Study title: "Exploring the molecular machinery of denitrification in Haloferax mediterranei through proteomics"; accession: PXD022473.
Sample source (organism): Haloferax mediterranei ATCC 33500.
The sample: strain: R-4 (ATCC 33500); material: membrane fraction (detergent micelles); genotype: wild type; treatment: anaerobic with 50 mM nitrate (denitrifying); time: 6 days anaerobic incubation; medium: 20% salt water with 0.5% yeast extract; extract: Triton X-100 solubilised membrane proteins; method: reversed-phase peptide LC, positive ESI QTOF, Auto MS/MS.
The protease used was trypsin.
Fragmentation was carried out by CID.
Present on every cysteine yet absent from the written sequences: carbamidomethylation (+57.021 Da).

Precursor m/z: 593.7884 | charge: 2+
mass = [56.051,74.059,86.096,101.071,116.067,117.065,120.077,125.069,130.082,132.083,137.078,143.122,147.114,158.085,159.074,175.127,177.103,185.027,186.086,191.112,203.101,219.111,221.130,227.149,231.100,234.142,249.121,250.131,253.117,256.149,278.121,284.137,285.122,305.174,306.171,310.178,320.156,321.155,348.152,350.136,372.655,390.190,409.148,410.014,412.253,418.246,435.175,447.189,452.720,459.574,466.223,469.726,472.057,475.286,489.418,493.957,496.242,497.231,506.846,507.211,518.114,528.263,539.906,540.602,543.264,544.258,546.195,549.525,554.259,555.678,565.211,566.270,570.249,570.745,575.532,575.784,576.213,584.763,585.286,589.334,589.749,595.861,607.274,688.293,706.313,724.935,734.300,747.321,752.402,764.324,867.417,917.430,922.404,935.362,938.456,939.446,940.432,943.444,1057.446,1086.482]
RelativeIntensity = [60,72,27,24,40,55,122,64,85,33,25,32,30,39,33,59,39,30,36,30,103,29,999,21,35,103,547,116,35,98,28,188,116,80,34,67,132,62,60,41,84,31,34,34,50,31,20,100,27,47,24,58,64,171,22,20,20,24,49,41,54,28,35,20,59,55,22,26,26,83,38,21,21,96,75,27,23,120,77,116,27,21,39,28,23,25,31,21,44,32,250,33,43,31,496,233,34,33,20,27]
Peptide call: TFADYNGIASK
Confidence: 99%
Calculated mass: 1185.5666 Da | Intensity explained: 44% | Backbone bonds with an ion: 8 of 10 | Protein match: NADH dehydrogenase, subunit N (Ubiquinone) (nuoN, I3R394) | Position in protein: 381-391 | Measured neutral mass: 1185.562 Da | Stretches of unproven order: G7-A9
Peak assignments:
m/z 74.059: a1+
m/z 86.096: immonium L/I
m/z 147.114: y1+
m/z 159.074: int. AS
m/z 219.111: int. FA
m/z 221.130: a2+
m/z 234.142: y2+
m/z 249.121: b2+
m/z 320.156: b3+
m/z 469.726: y9++
m/z 475.286: y5+
m/z 543.264: y10++
m/z 585.286: precursor-NH3++
m/z 589.334: y6+
m/z 752.402: y7+
m/z 867.417: y8+
m/z 938.456: y9+